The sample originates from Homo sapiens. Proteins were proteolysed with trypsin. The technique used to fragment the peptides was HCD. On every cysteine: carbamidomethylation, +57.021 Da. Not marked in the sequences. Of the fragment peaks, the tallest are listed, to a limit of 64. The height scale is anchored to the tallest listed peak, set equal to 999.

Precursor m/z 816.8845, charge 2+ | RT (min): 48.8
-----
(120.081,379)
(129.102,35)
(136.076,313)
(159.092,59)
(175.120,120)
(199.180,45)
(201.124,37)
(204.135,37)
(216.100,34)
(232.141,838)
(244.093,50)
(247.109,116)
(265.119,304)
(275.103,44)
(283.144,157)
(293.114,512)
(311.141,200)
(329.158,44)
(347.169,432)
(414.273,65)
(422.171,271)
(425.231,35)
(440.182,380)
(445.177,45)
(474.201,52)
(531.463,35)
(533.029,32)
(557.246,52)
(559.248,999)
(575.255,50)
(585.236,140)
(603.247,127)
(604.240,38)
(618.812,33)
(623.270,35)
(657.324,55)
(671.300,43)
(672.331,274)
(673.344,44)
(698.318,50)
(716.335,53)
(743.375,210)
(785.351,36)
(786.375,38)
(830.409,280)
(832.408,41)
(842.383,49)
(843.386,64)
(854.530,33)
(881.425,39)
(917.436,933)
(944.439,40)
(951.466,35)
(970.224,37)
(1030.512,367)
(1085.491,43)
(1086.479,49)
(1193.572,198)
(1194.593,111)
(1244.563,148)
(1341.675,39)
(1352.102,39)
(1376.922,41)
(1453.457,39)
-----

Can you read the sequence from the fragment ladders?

The neutral mass is 1631.754 Da for the 2+ precursor at m/z 816.8845.

y ions read from the C-terminal end; the starting point is water plus a proton (19.018):
y1 175.120: +156.102 = R
y2 232.141: +57.021 = G
y3 347.169: +115.028 = perhaps D
y5 559.248: +212.079 = a gap that fits D + P (order open)
y6 672.331: +113.083 = L/I
y7 743.375: +71.044 = A
y8 830.409: +87.034 = S
y9 917.436: +87.027 = S
y10 1030.512: +113.076 = L/I
y11 1193.572: +163.060 = Y
MH+ - last y ion: 439.19 = an unresolved gap

Beginning at a proton (1.007), read the b ions from the N-terminus:
b2 293.114: +292.107 = a gap that fits E + Y (order open)
b3 440.182: +147.068 = F
b4 603.247: +163.065 = Y
b5 716.335: +113.088 = L/I

What the steps support is <292.107>FYLSSAL<212.079><115.028>GR; they leave the rest open. L stands for leucine or isoleucine, which have the same mass.

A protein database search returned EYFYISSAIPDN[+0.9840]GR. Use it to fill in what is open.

EY weighs 292.106, for the gap of 292.107.
PD weighs 212.080, for the gap of 212.079.
N[+0.9840] weighs 115.027, for the gap of 115.028.
Its calculated mass is 1631.747 Da, and the precursor gives 1631.754.

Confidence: 99%
Ion assignments: y1 = 175.120, y2 = 232.141, y3 = 347.169, y5 = 559.248, y6 = 672.331, y7 = 743.375, y8 = 830.409, y9 = 917.436, y10 = 1030.512, y11 = 1193.572, b2 = 293.114, b3 = 440.182, b4 = 603.247, b5 = 716.335, y3-H2O = 329.158, b2-H2O = 275.103, b3-H2O = 422.171, b4-H2O = 585.236, b5-H2O = 698.318, b6-H2O = 785.351, a2 = 265.119, a4 = 575.255, internal IS = 201.124, internal YF-CO = 283.144, internal YF = 311.141, internal YFY = 474.201, imm F = 120.081, imm Y = 136.076